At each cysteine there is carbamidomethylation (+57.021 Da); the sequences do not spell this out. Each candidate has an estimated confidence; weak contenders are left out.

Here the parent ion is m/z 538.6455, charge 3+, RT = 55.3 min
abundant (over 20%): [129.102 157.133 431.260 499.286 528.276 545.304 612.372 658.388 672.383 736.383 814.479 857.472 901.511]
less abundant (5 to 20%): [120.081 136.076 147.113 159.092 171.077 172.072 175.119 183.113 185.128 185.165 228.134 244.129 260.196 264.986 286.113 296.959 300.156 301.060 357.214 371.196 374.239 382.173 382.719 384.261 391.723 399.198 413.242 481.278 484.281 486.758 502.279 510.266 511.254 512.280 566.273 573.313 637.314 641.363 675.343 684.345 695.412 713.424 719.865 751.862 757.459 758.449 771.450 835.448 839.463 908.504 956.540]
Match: KALADLTSGVLNGNLK (99%)
Mass error: -0.1 ppm | Explained intensity: 72% | Precursor neutral mass: 1612.915 Da | Residues whose order the peaks leave open: K1-A4
Fragment annotation: [(147.113, "y1"), (260.196, "y2"), (374.239, "y3"), (431.260, "y4"), (545.304, "y5"), (658.388, "y6"), (757.459, "y7"), (814.479, "y8"), (901.511, "y9"), (384.261, "b4"), (499.286, "b5"), (612.372, "b6"), (713.424, "b7"), (357.214, "b7(2+)"), (857.472, "b9"), (956.540, "b10"), (129.102, "y1-H2O"), (528.276, "y5-NH3"), (641.363, "y6-NH3"), (183.113, "b2-NH3"), (481.278, "b5-H2O"), (695.412, "b7-H2O"), (391.723, "b8-H2O(2+)"), (839.463, "b9-H2O"), (157.133, "int(AL-CO)"), (172.072, "int(NG)"), (185.128, "int(AL)"), (228.134, "int(LN)"), (244.129, "int(SGV)"), (286.113, "int(NGN)"), (300.156, "int(LAD)"), (371.196, "int(ALAD)"), (399.198, "int(LNGN)"), (413.242, "int(LADL)")]

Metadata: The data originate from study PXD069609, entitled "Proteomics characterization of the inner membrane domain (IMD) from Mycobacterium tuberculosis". Sample from Mycobacterium tuberculosis TBR27. The sample: material: inner membrane domain fraction; medium: Middlebrook 7H9 with OADC. Cleaved with trypsin. Mass spectrometer: Q Exactive.